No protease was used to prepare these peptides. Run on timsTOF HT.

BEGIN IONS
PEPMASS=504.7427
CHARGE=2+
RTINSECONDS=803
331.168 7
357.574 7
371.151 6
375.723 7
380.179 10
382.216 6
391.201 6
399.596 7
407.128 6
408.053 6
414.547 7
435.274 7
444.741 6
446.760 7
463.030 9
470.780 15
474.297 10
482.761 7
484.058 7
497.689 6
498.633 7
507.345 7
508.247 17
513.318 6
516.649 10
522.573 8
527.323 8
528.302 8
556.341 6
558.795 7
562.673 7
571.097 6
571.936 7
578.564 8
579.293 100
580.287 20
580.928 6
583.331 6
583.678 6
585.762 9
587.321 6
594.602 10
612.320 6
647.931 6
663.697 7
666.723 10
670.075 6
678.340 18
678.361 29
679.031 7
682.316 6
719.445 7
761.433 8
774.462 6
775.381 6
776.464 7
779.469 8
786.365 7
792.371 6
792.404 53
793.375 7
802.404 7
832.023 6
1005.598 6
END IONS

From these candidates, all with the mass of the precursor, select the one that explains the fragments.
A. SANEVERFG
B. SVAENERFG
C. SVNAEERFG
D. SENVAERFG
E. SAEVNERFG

D. For the b and y ions, the match counts are 2 for A, 2 for B, 2 for C, 4 for D and 2 for E.

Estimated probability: 99%
Peak identities: 331.168 = y6-NH3++ | 508.247 = y4 | 579.293 = y5 | 678.361 = y6 | 775.381 = y7-NH3 | 792.404 = y7